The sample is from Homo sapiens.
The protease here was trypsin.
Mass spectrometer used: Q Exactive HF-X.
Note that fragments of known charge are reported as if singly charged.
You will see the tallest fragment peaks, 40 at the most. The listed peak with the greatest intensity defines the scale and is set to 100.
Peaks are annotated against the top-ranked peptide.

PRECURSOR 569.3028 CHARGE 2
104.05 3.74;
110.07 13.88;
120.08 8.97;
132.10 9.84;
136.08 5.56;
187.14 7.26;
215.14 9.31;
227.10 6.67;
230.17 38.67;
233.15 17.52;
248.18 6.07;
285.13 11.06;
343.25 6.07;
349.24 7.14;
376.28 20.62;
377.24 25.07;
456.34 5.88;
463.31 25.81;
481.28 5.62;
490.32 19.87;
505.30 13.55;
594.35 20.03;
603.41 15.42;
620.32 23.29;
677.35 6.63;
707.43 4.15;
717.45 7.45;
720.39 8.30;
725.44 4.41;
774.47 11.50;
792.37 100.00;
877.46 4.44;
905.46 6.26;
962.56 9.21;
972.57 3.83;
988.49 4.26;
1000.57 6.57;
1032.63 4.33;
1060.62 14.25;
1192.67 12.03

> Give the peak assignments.
y1 +L (132.10) | y2 +T (233.15) | b1 +[TMT6plex]-F (377.24) | b2 +Q (505.30) | b3 +D (620.32) | b4 +G (677.35) | b5 +D (792.37) | b6 +L (905.46) | y2-H2O (215.14) | b7-H2O (988.49) | a1 (349.24) | a6 (877.46) | immonium F (120.08) | whole tag (230.17)

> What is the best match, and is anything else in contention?
[TMT6plex]-FQDGDLTL 99%

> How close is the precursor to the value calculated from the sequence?
Against the calculated m/z of 569.3031, the error is -0.5 ppm.

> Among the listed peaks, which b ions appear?
b1, b2, b3, b4, b5 and b6.